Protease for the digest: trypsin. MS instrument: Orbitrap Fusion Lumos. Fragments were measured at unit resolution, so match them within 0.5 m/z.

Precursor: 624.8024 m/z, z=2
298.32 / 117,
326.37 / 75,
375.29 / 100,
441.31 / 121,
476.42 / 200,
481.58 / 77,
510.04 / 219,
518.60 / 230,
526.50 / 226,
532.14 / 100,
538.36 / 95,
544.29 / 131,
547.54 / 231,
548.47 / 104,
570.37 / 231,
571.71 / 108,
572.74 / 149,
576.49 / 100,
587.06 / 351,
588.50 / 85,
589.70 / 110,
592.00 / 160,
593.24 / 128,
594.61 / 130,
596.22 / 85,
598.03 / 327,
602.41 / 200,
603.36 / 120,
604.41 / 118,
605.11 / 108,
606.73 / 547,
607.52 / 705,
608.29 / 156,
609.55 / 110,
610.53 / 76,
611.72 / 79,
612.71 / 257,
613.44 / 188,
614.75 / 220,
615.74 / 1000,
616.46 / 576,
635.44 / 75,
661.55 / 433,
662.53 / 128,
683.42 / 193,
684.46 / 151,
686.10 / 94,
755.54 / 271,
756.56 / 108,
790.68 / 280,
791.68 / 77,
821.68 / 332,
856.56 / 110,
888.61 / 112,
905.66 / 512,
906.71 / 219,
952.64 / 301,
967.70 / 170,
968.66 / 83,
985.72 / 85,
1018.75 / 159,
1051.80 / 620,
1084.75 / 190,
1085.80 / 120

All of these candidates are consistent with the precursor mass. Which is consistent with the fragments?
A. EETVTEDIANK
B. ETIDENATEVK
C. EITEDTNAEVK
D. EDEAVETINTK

Candidate B. Per candidate, the matched b and y ions number 1 for A, 9 for B, 4 for C and 2 for D.

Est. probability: 99%
Labelled peaks: 375.29 -> y3+ +EVK; 476.42 -> y4+ +T; 547.54 -> y5+ +A; 661.55 -> y6+ +N; 790.68 -> y7+ +E; 905.66 -> y8+ +D; 1018.75 -> y9+ +I; 510.04 -> y9++; 588.50 -> b5+; 888.61 -> y8-NH3+; 326.37 -> b3-H2O+; 441.31 -> b4-H2O+; 570.37 -> b5-H2O+; 755.54 -> b7-H2O+; 856.56 -> b8-H2O+; 1084.75 -> b10-H2O+; 615.74 -> parent-H2O++; 548.47 -> y5+ iso1; 662.53 -> y6+ iso1; 756.56 -> b7-H2O+ iso1; 791.68 -> y7+ iso1; 906.71 -> y8+ iso1; 1085.80 -> b10-H2O+ iso1